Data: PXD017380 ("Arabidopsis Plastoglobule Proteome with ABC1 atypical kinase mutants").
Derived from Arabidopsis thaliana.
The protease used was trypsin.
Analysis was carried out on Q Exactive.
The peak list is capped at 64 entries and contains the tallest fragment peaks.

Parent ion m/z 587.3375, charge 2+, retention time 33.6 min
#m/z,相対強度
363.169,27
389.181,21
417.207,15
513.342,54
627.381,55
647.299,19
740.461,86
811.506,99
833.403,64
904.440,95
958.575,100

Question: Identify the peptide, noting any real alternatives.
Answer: TNFAINPIGVK
Confidence in the match: 99%

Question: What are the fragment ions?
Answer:
513.34: y5
627.38: y6
740.46: y7
811.51: y8
958.58: y9
363.17: b3

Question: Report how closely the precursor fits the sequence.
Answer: m/z (calc) = 587.3350; error = +4.3 ppm.

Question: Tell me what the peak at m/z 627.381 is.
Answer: For m/z 627.381, the assignment is y6: the last 6 residues (NPIGVK), charge 1+.

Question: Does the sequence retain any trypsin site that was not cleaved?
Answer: There are none.

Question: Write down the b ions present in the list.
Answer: b3.